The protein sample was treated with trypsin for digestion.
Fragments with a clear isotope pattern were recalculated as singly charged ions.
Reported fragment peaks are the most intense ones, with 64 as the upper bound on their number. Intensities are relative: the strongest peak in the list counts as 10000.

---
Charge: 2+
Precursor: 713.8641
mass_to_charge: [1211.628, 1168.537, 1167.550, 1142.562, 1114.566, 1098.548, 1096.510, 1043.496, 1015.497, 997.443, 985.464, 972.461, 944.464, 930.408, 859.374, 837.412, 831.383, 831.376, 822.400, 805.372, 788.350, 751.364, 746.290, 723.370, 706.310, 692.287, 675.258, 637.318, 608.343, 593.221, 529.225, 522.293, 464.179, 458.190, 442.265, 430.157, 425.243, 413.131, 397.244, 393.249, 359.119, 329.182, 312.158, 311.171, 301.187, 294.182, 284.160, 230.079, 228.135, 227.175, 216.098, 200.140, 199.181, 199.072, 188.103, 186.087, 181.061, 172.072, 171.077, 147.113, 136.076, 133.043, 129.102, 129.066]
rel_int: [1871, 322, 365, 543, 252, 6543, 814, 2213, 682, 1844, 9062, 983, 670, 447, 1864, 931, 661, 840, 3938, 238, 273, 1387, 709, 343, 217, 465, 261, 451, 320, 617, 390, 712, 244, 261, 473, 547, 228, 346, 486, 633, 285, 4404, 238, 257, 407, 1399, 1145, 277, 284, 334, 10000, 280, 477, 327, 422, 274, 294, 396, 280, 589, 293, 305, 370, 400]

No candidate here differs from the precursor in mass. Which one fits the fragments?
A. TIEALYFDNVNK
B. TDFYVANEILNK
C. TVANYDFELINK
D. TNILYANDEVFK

It's D: TNILYANDEVFK. A count of matched b and y ions gives 1 for A, 1 for B, 1 for C and 13 for D.

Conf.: 0.99
Interpreted peaks:
129.102 y1-H2O
136.076 imm Y
147.113 y1
186.087 int(AN)
188.103 a2
199.072 b2-NH3
199.181 int(IL-CO)
200.140 int(NI-CO)
216.098 b2
227.175 int(IL)
228.135 int(NI)
230.079 int(ND)
294.182 y2
301.187 a3
311.171 b3-H2O
312.158 b3-NH3
329.182 b3
359.119 int(NDE)
393.249 y3
425.243 b4-NH3
430.157 int(ANDE)
442.265 b4
458.190 int(NDEV)
464.179 int(YAND)
522.293 y4
637.318 y5
751.364 y6
805.372 y7-NH3
822.400 y7
985.464 y8
1098.548 y9
1211.628 y10